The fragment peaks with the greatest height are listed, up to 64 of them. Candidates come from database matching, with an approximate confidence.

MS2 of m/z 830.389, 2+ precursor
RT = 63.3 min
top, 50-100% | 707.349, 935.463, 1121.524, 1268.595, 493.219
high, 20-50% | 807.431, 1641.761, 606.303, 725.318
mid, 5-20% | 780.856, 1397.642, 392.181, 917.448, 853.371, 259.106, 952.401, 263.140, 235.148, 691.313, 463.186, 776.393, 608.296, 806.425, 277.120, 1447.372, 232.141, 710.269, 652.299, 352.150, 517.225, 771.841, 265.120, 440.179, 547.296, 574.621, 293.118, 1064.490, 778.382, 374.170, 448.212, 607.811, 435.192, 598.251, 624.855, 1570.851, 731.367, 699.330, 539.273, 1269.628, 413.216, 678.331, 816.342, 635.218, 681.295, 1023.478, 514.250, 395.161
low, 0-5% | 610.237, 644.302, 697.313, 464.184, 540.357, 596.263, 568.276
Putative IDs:
1. VYEFGEEVTLTC(+57.02)GR (prob. 0.99)
Modifications: carbamidomethylation on C12; Calculated monoisotopic mass: 1658.7610 Da; Cleavages seen: 12 of 13; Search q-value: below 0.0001; Protein: Beta-2-glycoprotein 1 (LOC116043043, A0A8C9YAD3); Residues: 42-55; Observed mass: 1658.763 Da
Peak annotations:
mz,ion
232.141,y2
235.148,a2
259.106,int EF-H2O
263.140,b2
277.120,int EF
374.170,b3-H2O
392.181,b3
440.179,int YEF
463.186,int EFGE
493.219,y4
568.276,a5
596.263,b5
606.303,y5
699.330,y12++
707.349,y6
725.318,b6
771.841,y13-H2O++
780.856,y13++
806.425,y7
917.448,y8-H2O
935.463,y8
1064.490,y9
1121.524,y10
1268.595,b11
1397.642,y12

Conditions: Proteolytic enzyme: trypsin. The experiment used timsTOF Pro as its mass spectrometer.